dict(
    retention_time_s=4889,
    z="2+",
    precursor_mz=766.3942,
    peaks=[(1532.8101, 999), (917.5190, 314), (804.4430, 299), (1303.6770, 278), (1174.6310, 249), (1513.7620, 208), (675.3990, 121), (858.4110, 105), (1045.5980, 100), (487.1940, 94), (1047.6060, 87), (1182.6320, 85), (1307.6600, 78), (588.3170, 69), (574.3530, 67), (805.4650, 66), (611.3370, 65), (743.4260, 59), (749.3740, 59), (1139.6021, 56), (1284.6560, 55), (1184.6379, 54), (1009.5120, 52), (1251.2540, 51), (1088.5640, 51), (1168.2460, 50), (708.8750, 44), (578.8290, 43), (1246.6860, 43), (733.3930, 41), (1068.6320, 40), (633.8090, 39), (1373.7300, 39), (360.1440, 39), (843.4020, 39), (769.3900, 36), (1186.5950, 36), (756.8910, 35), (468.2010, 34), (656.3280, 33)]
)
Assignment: DLEEQIETELGKK
Confidence: confident, 99%
PTMs: none | Theoretical neutral mass: 1530.7777 Da | Mass error: -2.5 ppm | Bonds covered: 8 of 12 | Protein: Coiled-coil domain-containing protein 22 (CCDC22, O60826) | Taxon: Homo sapiens | Neutral mass: 1530.774 Da | Order not fixed by the main ion series: E9-K13
Ions assigned: y8 917.52, y7 804.44, y11 1303.68, y10 1174.63, y6 675.40, y9 1045.60, b4 487.19, y5 574.35, y12²⁺ 708.88

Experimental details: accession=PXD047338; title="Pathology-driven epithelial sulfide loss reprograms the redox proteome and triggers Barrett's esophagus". The sample was sourced from Homo sapiens. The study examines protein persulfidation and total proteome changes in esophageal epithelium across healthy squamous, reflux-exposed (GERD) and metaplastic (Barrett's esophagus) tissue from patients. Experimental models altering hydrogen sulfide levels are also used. Recorded for this sample: material: esophageal biopsy. Proteolytic enzyme: trypsin. MS/MS acquired on timsTOF Pro 2.